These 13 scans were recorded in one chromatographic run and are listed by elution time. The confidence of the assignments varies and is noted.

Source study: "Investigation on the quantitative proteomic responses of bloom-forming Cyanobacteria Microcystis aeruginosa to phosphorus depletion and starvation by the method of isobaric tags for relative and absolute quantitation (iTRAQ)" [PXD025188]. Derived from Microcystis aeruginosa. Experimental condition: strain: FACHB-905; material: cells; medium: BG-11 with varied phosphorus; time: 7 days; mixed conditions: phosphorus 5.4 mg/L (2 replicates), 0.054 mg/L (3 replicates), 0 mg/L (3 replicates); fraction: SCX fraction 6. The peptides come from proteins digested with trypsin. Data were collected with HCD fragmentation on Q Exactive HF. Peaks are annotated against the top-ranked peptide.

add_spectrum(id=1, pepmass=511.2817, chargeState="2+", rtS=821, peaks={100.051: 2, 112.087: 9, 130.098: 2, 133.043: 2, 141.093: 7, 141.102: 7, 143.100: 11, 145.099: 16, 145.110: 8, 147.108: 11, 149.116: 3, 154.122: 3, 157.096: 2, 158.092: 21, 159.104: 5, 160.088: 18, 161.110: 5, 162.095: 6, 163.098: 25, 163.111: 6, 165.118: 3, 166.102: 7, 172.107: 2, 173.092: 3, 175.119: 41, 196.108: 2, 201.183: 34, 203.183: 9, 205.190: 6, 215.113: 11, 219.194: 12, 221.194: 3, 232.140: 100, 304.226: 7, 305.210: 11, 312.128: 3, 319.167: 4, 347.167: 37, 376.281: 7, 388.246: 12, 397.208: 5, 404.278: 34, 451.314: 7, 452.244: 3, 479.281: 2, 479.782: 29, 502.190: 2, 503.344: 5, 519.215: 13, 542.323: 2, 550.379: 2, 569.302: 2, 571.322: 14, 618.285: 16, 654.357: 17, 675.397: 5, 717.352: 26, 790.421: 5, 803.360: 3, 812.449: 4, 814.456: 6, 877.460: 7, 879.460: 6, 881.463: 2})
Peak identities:
  175.119 y(1) +R
  232.140 y(2) +G
  347.167 y(3) +D
  519.215 y(5) +GD
  618.285 y(6) +V
  404.278 b(1) +(itraq8)-V
  503.344 b(2) +V
  675.397 b(4) +GD
  790.421 b(5) +D
  158.092 y(1)-17
  215.113 y(2)-17
  502.190 y(5)-17
  157.096 int. VG
  112.087 imm(R-17)
  305.210 intact tag
Leading candidate: (itraq8)-VVGDDGR (55%)

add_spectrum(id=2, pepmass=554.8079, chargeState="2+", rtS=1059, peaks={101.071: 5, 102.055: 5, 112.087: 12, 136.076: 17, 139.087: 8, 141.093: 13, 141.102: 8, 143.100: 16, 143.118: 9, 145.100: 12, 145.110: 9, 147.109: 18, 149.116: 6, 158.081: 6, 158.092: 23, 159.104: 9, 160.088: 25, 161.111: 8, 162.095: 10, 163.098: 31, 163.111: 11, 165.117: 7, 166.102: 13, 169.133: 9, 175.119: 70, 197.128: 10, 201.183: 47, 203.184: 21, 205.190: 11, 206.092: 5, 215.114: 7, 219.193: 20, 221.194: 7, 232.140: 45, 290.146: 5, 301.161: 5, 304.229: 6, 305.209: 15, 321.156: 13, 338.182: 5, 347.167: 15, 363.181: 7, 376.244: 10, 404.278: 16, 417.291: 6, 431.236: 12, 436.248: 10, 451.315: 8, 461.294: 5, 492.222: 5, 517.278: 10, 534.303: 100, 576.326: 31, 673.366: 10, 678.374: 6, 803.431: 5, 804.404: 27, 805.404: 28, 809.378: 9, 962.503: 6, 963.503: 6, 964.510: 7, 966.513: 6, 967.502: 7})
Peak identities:
  175.119 y(1) +R
  232.140 y(2) +G
  431.236 y(4) +AQ
  673.366 y(6) +LE
  436.248 b(1) +(itraq8)-M
  678.374 b(3) +LE
  158.092 y(1)-17
  215.114 y(2)-17
  101.071 imm(Q)
  102.055 imm(E)
  112.087 imm(R-17)
Leading candidate: (itraq8)-MLEAQGR (50%)

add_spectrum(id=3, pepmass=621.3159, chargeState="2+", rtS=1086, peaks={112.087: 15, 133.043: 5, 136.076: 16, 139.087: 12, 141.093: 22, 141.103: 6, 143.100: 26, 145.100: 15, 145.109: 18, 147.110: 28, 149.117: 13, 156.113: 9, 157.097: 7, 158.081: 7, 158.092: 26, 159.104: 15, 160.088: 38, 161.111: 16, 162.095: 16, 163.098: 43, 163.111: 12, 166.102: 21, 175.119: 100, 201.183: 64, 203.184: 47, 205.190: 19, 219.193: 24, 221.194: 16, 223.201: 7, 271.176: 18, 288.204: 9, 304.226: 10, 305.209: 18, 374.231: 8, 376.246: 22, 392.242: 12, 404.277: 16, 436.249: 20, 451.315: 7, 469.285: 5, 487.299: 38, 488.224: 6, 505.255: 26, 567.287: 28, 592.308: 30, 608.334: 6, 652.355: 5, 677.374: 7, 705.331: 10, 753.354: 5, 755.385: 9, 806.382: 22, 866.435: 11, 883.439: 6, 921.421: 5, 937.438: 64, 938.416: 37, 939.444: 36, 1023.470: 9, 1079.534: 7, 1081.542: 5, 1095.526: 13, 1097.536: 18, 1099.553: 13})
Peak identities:
  175.119 y(1) +R
  288.204 y(2) +L
  505.255 y(4) +GC(cam)
  705.331 y(6) +AE
  806.382 y(7) +T
  436.249 b(1) +(itraq8)-M
  608.334 b(3) +TA
  158.092 y(1)-17
  271.176 y(2)-17
  488.224 y(4)-17
  112.087 imm(R-17)
  133.043 imm(C(cam))
Leading candidate: (itraq8)-MTAEGC(cam)LR (85%)
PTMs: an iTRAQ 8-plex tag on the N-terminus and carbamidomethylation on C6
Calculated mass: 1240.6211 Da
Precursor error: -3.1 ppm
Matched intensity: 21%
Source protein: thioredoxin-dependent peroxiredoxin (MAE_35830, B0JNH5)
Location: 1-8
Taxon: Microcystis aeruginosa
Residues the ladder does not order: G5-C6

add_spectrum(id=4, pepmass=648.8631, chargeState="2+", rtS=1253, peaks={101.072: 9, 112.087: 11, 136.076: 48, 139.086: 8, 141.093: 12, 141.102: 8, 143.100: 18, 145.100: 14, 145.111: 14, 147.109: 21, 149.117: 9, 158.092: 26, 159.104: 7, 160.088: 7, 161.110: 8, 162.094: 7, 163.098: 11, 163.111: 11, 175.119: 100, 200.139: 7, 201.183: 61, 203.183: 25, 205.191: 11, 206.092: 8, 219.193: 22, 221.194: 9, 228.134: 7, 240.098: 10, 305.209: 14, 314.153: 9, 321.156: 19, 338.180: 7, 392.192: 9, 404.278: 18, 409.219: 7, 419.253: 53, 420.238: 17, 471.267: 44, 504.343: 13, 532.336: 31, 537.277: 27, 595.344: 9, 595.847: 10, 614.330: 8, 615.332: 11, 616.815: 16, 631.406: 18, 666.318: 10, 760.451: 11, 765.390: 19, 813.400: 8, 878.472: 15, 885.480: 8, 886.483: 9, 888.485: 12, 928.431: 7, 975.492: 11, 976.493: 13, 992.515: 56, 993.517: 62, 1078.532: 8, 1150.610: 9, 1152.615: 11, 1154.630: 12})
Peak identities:
  175.119 y(1) +R
  338.180 y(2) +Y
  409.219 y(3) +A
  537.277 y(4) +Q
  666.318 y(5) +E
  765.390 y(6) +V
  878.472 y(7) +L
  419.253 b(1) +(itraq8)-N
  532.336 b(2) +L
  631.406 b(3) +V
  760.451 b(4) +E
  158.092 y(1)-17
  321.156 y(2)-17
  392.192 y(3)-17
  504.343 a(2)
  101.072 imm(Q)
  112.087 imm(R-17)
  136.076 imm(Y)
Leading candidate: (itraq8)-NLVEQAYR (98%)
PTMs: an iTRAQ 8-plex tag on the N-terminus
Calculated mass: 1295.7141 Da
Precursor error: -1.9 ppm
Matched intensity: 38%
Source protein: ATP-dependent zinc metalloprotease FtsH (ftsH, B0JN40)
Location: 564-571
Taxon: Microcystis aeruginosa
Residues the ladder does not order: none

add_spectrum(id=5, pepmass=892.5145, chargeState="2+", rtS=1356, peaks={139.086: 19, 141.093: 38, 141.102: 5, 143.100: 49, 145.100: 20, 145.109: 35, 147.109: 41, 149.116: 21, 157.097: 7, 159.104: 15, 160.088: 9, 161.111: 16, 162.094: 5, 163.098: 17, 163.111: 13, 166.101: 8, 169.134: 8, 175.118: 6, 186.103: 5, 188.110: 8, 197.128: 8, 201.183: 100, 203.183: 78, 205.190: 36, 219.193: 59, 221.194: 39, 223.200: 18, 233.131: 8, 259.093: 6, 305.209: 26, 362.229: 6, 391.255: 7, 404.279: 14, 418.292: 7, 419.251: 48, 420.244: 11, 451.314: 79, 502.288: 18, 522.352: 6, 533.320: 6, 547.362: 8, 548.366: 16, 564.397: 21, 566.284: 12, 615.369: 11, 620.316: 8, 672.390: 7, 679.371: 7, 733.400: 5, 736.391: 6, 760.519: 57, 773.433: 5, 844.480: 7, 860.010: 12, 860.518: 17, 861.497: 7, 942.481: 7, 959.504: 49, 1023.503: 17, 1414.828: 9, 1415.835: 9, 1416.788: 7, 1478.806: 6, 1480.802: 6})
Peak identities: -
Leading candidate: unknown

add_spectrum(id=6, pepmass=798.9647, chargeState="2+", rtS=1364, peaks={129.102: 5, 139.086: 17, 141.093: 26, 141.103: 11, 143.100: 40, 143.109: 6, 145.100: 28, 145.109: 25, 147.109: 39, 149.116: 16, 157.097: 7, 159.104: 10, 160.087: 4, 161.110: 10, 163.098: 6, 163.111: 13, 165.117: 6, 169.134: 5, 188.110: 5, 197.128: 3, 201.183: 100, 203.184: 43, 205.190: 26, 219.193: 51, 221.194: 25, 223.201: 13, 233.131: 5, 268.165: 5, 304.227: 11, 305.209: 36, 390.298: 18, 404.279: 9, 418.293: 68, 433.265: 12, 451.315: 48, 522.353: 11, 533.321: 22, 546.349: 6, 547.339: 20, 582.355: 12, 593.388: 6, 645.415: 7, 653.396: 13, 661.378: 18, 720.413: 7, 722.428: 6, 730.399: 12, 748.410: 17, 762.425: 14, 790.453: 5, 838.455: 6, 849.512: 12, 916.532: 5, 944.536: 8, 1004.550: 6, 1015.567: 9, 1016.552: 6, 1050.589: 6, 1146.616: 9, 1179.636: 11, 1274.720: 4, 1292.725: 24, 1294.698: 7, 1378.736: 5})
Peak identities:
  451.315 y(1) +K(itraq8)
  582.355 y(2) +M
  653.396 y(3) +A
  849.512 y(5) +PV
  1050.589 y(7) +NS
  1179.636 y(8) +E
  418.293 b(1) +(itraq8)-I
  547.339 b(2) +E
  661.378 b(3) +N
  748.410 b(4) +S
  944.536 b(6) +PV
  1015.567 b(7) +A
  1146.616 b(8) +M
  730.399 b(4)-18
  390.298 a(1)
  720.413 a(4)
  916.532 a(6)
  790.453 parent-17(2+)
  268.165 int. PVA
  305.209 intact tag
Leading candidate: (itraq8)-IENSPVAMK(itraq8) (90%)
PTMs: an iTRAQ 8-plex tag on the N-terminus and an iTRAQ 8-plex tag on K9
Calculated mass: 1595.9166 Da
Precursor error: -1.1 ppm
Matched intensity: 32%
Source protein: Nitrate transport protein (MAE_14800, B0JUB4)
Location: 338-346
Taxon: Microcystis aeruginosa
Residues the ladder does not order: P5-V6

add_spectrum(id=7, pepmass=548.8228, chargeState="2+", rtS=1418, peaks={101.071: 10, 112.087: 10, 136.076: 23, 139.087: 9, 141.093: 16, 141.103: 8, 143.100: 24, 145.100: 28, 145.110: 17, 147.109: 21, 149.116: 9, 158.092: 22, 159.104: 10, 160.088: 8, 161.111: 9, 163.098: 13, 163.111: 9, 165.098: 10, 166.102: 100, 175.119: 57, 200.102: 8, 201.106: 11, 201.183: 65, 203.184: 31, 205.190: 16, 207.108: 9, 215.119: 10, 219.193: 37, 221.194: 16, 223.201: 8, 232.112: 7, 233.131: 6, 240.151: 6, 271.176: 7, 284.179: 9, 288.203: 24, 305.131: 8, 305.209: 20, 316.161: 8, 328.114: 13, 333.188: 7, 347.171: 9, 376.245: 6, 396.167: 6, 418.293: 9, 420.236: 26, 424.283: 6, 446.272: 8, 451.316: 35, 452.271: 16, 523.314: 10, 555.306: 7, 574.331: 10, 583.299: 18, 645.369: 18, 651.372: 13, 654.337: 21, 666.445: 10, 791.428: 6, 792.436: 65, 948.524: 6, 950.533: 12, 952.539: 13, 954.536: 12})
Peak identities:
  175.119 y(1) +R
  333.188 y(3) +TG
  446.272 y(4) +L
  574.331 y(5) +Q
  645.369 y(6) +A
  523.314 b(2) +(itraq8)-FA
  651.372 b(3) +Q
  158.092 y(1)-17
  316.161 y(3)-17
  424.283 a(1)
  101.071 imm(Q)
  112.087 imm(R-17)
Leading candidate: (itraq8)-FAQLTGR (70%)

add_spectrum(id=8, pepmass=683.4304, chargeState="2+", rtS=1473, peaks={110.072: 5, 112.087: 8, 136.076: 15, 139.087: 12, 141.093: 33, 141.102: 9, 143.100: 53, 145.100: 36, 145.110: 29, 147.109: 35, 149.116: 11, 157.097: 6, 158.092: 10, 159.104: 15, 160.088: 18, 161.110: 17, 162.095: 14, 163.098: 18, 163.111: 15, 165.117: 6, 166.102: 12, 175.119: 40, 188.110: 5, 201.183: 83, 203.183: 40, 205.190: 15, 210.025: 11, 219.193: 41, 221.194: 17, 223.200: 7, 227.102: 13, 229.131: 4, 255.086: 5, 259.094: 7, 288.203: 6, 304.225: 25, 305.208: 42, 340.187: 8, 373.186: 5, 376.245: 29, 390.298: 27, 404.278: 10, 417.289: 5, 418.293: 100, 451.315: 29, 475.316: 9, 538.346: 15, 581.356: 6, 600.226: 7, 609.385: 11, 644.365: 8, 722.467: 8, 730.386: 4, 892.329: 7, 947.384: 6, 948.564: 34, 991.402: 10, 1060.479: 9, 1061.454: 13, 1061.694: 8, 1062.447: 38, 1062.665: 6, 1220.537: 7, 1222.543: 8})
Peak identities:
  451.315 y(1) +K(itraq8)
  538.346 y(2) +S
  609.385 y(3) +A
  722.467 y(4) +L
  948.564 y(6) +PE
  418.293 b(1) +(itraq8)-L
  390.298 a(1)
  305.208 intact tag
Leading candidate: (itraq8)-LPELASK(itraq8) (70%)

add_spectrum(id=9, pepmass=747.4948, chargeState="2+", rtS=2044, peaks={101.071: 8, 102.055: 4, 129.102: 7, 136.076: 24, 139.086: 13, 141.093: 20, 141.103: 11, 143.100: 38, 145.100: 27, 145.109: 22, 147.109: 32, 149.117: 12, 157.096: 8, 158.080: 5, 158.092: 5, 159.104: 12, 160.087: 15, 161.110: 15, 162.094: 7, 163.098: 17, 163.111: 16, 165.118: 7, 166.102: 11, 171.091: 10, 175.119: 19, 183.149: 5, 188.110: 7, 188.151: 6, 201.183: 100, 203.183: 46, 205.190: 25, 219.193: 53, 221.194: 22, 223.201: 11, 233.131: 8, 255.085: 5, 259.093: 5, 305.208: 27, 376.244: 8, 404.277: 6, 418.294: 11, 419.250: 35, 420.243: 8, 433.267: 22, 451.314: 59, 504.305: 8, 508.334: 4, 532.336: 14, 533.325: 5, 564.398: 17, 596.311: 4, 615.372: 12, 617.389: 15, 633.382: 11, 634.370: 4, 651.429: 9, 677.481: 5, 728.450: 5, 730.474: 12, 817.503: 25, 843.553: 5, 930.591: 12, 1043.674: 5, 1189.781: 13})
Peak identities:
  451.314 y(1) +K(itraq8)
  564.398 y(2) +L
  677.481 y(3) +I
  419.250 b(1) +(itraq8)-N
  532.336 b(2) +L
  633.382 b(3) +T
  817.503 b(5) +LA
  930.591 b(6) +I
  1043.674 b(7) +L
  615.372 b(3)-18
  728.450 b(4)-18
  305.208 intact tag
Leading candidate: (itraq8)-NLTLAILK(itraq8) (75%)

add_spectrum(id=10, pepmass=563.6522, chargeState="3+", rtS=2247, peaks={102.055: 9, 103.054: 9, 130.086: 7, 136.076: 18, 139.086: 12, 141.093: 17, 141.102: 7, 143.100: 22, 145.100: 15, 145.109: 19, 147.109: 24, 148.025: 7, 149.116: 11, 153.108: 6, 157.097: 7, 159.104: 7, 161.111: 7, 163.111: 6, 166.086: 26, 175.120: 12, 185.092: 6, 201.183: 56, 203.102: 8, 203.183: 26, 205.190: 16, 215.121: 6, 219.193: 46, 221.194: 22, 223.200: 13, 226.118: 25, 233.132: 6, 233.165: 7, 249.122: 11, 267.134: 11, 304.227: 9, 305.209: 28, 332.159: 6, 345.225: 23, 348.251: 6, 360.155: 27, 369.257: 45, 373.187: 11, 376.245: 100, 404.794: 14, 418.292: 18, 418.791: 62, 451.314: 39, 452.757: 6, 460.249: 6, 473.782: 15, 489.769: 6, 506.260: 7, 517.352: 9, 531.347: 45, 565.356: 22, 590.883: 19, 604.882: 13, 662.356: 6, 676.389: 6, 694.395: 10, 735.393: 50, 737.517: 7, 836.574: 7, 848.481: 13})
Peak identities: -
Leading candidate: not identified

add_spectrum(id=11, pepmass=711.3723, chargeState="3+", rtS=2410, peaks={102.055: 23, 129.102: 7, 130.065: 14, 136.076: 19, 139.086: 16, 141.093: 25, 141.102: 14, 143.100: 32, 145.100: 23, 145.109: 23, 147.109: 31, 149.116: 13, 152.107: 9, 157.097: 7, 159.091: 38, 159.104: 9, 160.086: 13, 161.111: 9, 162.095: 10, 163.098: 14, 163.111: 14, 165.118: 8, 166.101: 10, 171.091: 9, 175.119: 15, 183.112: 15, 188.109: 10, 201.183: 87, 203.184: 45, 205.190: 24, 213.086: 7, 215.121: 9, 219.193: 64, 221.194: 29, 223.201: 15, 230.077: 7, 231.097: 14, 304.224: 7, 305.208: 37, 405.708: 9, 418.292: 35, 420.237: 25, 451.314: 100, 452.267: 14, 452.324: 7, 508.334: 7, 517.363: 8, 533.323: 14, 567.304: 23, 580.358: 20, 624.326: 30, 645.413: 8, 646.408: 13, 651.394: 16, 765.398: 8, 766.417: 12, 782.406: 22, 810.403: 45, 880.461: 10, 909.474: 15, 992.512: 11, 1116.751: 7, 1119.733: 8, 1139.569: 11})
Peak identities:
  451.314 y(1) +K(itraq8)
  580.358 y(2) +E
  651.394 y(3) +A
  766.417 y(4) +D
  880.461 y(5) +N
  567.304 b(2) +(itraq8)-FD
  624.326 b(3) +G
  810.403 b(4) +W
  909.474 b(5) +V
  1139.569 b(7) +TE
  992.512 b(6)-18
  782.406 a(4)
  102.055 imm(E)
  159.091 imm(W)
  305.208 intact tag
Leading candidate: (itraq8)-FDGWVTELNDAEK(itraq8) (99%)
PTMs: an iTRAQ 8-plex tag on the N-terminus and an iTRAQ 8-plex tag on K13
Calculated mass: 2131.1047 Da
Precursor error: -4.5 ppm
Matched intensity: 33%
Source protein: 9,9'-di-cis-zeta-carotene desaturase (crtQ, B0JY94)
Location: 317-329
Taxon: Microcystis aeruginosa
Residues the ladder does not order: F1-D2, T6-E7

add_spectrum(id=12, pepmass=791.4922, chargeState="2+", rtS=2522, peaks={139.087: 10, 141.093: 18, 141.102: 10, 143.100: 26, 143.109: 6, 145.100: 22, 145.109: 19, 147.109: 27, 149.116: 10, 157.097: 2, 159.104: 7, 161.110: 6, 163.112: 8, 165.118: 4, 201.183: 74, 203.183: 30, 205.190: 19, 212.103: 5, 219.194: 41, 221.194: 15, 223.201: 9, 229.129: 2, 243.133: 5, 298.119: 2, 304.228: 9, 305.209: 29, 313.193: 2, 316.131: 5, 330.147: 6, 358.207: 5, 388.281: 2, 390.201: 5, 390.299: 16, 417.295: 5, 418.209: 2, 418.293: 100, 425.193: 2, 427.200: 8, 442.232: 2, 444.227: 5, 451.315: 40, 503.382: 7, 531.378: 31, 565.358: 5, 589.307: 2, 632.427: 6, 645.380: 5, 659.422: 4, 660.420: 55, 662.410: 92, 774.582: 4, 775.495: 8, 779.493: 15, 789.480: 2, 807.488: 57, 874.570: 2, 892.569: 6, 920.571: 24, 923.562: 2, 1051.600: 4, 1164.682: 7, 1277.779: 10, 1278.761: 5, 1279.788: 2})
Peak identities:
  451.315 y(1) +K(itraq8)
  565.358 y(2) +N
  662.410 y(3) +P
  775.495 y(4) +I
  1051.600 y(6) +EF
  1164.682 y(7) +L
  418.293 b(1) +(itraq8)-L
  531.378 b(2) +L
  660.420 b(3) +E
  807.488 b(4) +F
  920.571 b(5) +I
  645.380 y(3)-17
  789.480 b(4)-18
  390.299 a(1)
  503.382 a(2)
  632.427 a(3)
  779.493 a(4)
  212.103 int. PN
  243.133 int. LE
  358.207 int. FIP
  390.201 int. LEF
  305.209 intact tag
Leading candidate: (itraq8)-LLEFIPNK(itraq8) (95%)
PTMs: an iTRAQ 8-plex tag on the N-terminus and an iTRAQ 8-plex tag on K8
Calculated mass: 1580.9751 Da
Precursor error: -3.3 ppm
Matched intensity: 54%
Source protein: Putative methyltransferase (MAE_59960, B0JJW4)
Location: 52-59
Taxon: Microcystis aeruginosa
Residues the ladder does not order: none

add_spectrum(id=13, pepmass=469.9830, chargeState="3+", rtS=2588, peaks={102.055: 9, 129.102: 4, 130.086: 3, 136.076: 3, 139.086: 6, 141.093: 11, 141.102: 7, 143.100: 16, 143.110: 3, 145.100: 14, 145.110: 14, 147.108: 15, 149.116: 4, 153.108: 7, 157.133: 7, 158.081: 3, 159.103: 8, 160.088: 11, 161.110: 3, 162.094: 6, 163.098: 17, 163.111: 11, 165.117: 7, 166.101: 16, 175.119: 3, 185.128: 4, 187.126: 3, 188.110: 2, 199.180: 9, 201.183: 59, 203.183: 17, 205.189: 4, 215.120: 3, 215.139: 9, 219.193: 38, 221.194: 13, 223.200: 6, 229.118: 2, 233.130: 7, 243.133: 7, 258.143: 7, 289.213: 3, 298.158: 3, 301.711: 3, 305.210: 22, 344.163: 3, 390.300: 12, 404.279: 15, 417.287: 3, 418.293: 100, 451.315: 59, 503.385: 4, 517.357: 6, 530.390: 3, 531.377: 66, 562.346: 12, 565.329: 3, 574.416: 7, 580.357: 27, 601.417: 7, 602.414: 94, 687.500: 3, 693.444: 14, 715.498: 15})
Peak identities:
  451.315 y(1) +K(itraq8)
  580.357 y(2) +E
  693.444 y(3) +L
  418.293 b(1) +(itraq8)-L
  531.377 b(2) +I
  602.414 b(3) +A
  715.498 b(4) +I
  562.346 y(2)-18
  390.300 a(1)
  503.385 a(2)
  574.416 a(3)
  687.500 a(4)
  157.133 int. IA-28
  185.128 int. IA
  215.139 int. LE-28
  243.133 int. LE
  102.055 imm(E)
  305.210 intact tag
Leading candidate: (itraq8)-LIAILEK(itraq8) (90%)
PTMs: an iTRAQ 8-plex tag on the N-terminus and an iTRAQ 8-plex tag on K7
Calculated mass: 1406.9322 Da
Precursor error: -3.6 ppm
Matched intensity: 54%
Residues the ladder does not order: none